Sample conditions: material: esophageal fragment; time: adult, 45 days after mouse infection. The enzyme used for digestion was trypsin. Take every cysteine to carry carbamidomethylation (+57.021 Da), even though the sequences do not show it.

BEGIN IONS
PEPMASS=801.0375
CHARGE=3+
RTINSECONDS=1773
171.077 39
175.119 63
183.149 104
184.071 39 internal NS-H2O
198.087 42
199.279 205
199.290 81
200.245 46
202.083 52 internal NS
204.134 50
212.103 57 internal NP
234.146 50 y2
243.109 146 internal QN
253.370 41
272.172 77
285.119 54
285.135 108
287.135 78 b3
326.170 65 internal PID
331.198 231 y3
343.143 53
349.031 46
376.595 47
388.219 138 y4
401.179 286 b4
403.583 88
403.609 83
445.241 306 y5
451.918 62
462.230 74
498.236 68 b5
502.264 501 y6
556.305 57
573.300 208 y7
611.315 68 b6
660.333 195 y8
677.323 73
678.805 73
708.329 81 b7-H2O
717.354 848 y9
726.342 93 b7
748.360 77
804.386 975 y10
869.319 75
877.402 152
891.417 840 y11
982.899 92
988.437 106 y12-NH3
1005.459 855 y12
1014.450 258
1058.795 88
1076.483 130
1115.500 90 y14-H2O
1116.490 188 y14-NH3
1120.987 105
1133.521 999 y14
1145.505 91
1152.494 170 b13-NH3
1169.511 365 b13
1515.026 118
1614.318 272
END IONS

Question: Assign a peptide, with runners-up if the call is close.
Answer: TGQNPIDGGTNGGVGANSSGSAGGGPSK
Confidence: secure, 99%

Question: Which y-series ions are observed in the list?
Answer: y2, y3, y4, y5, y6, y7, y8, y9, y10, y11, y12 and y14.

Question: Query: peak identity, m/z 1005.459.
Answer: m/z 1005.459 is due to y12, that is, the last 12 residues (NSSGSAGGGPSK), charge 1+.

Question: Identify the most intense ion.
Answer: m/z 1133.521 corresponds to y14, i.e. the last 14 residues (GANSSGSAGGGPSK), charge 1+.